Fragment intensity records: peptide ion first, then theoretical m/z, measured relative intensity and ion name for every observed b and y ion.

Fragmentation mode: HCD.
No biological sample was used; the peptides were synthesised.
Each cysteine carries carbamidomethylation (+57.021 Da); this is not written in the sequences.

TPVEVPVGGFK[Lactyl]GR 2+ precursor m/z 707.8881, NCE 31
175.119=0.098 [y1]
199.108=0.088 [b2]
232.140=0.011 [y2]
298.176=0.114 [b3]
427.219=0.431 [b4]
432.257=0.014 [y3]
445.248=0.075 [y8²⁺]
494.782=0.015 [y9²⁺]
526.287=0.176 [b5]
579.325=0.025 [y4]
623.340=0.017 [b6]
636.346=0.019 [y5]
657.364=0.014 [y12²⁺]
693.368=0.110 [y6]
722.408=0.002 [b7]
792.436=0.034 [y7]
889.489=1.000 [y8]
988.557=0.157 [y9]
1117.600=0.113 [y10]
1216.668=0.044 [y11]
1240.657=0.005 [b12]

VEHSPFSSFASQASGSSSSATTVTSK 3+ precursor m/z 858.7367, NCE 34
147.113=1.000 [y1]
335.193=0.497 [y3]
366.177=0.635 [b3]
968.490=0.836 [y10]
1018.463=0.745 [b9]
1055.521=0.569 [y11]
1089.500=0.423 [b10]
1112.543=0.825 [y12]
1199.575=0.942 [y13]
1270.612=0.709 [y14]

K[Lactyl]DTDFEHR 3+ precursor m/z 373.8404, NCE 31
156.593=0.147 [y2²⁺]
175.119=1.000 [y1]
221.114=0.018 [y3²⁺]
294.648=0.245 [y4²⁺]
312.178=0.567 [y2]
316.150=0.174 [b2]
340.150=0.063 [b5²⁺]
352.162=0.058 [y5²⁺]
402.685=0.245 [y6²⁺]
417.198=0.082 [b3]
441.220=0.411 [y3]
460.199=0.411 [y7²⁺]
473.201=0.018 [b7²⁺]
532.225=0.302 [b4]
588.289=0.253 [y4]
679.293=0.028 [b5]
703.316=0.206 [y5]
808.336=0.006 [b6]
919.390=0.015 [y7]

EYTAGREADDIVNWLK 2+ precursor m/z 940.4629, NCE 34
147.113=0.309 [y1]
260.197=0.362 [y2]
293.113=0.061 [b2]
394.161=0.018 [b3]
446.276=0.227 [y3]
554.731=0.147 [b10²⁺]
560.319=0.217 [y4]
611.273=0.122 [b11²⁺]
659.388=0.066 [y5]
660.807=0.045 [b12²⁺]
678.321=0.045 [b6]
717.828=0.021 [b13²⁺]
772.472=0.089 [y6]
794.410=0.026 [y14²⁺]
807.363=0.049 [b7]
810.868=0.060 [b14²⁺]
875.942=0.039 [y15²⁺]
878.400=0.059 [b8]
887.499=0.075 [y7]
993.427=0.296 [b9]
1002.525=0.020 [y8]
1108.454=1.000 [b10]
1202.605=0.025 [y10]
1221.538=0.494 [b11]
1320.607=0.446 [b12]
1434.650=0.954 [b13]
1620.729=0.155 [b14]
1733.813=0.076 [b15]

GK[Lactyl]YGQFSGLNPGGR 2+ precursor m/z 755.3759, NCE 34
175.119=0.149 [y1]
232.140=0.051 [y2]
258.145=0.869 [b2]
289.162=0.057 [y3]
386.215=0.854 [y4]
421.208=0.199 [b3]
449.209=0.030 [b8²⁺]
478.230=0.033 [b4]
500.258=0.235 [y5]
606.288=0.022 [b5]
613.342=0.073 [y6]
670.363=0.386 [y7]
753.357=0.037 [b6]
757.395=0.803 [y8]
840.389=0.013 [b7]
904.464=0.871 [y9]
1010.494=0.151 [b9]
1032.522=0.241 [y10]
1089.544=1.000 [y11]
1252.607=0.841 [y12]

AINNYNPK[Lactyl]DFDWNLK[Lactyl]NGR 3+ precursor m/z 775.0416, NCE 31
175.119=1.000 [y1]
185.128=0.116 [b2]
232.140=0.406 [y2]
299.171=0.397 [b3]
346.183=0.218 [y3]
546.299=0.542 [y4]
576.278=0.280 [b5]
659.383=0.205 [y5]
682.810=0.095 [b11²⁺]
773.426=0.327 [y6]
817.402=0.022 [y12²⁺]
889.413=0.013 [b14²⁺]
959.506=0.238 [y7]
1074.533=0.186 [y8]
1102.516=0.030 [b9]
1536.744=0.054 [y11]
1633.797=0.018 [y12]

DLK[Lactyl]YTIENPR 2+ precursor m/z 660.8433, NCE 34
175.119=0.103 [y1]
229.118=0.087 [b2]
272.172=0.130 [y2]
386.215=0.124 [y3]
429.234=0.404 [b3]
515.257=0.138 [y4]
546.788=0.010 [y8²⁺]
628.341=0.164 [y5]
729.389=0.608 [y6]
892.452=1.000 [y7]
1092.568=0.205 [y8]

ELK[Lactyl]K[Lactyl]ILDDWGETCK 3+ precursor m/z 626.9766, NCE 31
147.113=0.567 [y1]
243.134=0.232 [b2]
297.631=0.050 [y5²⁺]
307.143=0.043 [y2]
322.187=0.078 [b4²⁺]
378.729=0.055 [b5²⁺]
435.271=0.112 [b6²⁺]
443.250=0.852 [b3]
537.234=0.062 [y4]
550.298=0.042 [b8²⁺]
594.255=0.495 [y5]
643.366=1.000 [b4]
718.840=0.059 [y11²⁺]
756.450=0.854 [b5]
780.334=0.108 [y6]
869.534=0.099 [b6]
984.561=0.037 [b7]
1099.588=0.057 [b8]
1236.557=0.010 [y10]

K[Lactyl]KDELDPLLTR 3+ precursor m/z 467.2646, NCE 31
175.119=0.264 [y1]
251.671=0.003 [y4²⁺]
276.167=0.218 [y2]
287.148=0.027 [b4²⁺]
300.197=0.814 [y5²⁺]
329.218=0.107 [b2]
343.690=0.082 [b5²⁺]
357.711=0.045 [y6²⁺]
389.251=0.752 [y3]
401.203=0.156 [b6²⁺]
449.729=0.061 [b7²⁺]
502.335=0.414 [y4]
506.271=0.011 [b8²⁺]
573.288=0.233 [b4]
599.388=1.000 [y5]
613.337=0.019 [b10²⁺]
686.372=0.181 [b5]
714.414=0.091 [y6]
801.399=0.351 [b6]
898.452=0.002 [b7]
1011.536=0.010 [b8]
1071.568=0.003 [y9]

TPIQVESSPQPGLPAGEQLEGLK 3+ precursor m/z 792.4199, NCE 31
147.113=1.000 [y1]
159.113=0.038 [y3²⁺]
199.108=0.108 [b2]
260.197=0.184 [y2]
312.192=0.012 [b3]
440.250=0.041 [b4]
521.282=0.465 [y10²⁺]
539.319=0.061 [b5]
559.345=0.154 [y5]
654.862=0.063 [y13²⁺]
755.393=0.145 [b7]
842.425=0.140 [b8]
854.449=0.106 [y17²⁺]
873.468=0.222 [y8]
944.505=0.144 [y9]
1041.557=0.583 [y10]
1067.537=0.205 [b10]
1164.589=0.026 [b11]
1211.663=0.046 [y12]
1308.716=0.173 [y13]

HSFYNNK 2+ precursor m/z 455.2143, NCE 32
147.113=0.502 [y1]
225.098=1.000 [b2]
261.156=0.199 [y2]
268.119=0.064 [b4²⁺]
372.167=0.398 [b3]
375.199=0.231 [y3]
535.230=0.521 [b4]
538.262=0.057 [y4]
649.273=0.368 [b5]
685.330=0.108 [y5]
763.316=0.072 [b6]
772.362=0.439 [y6]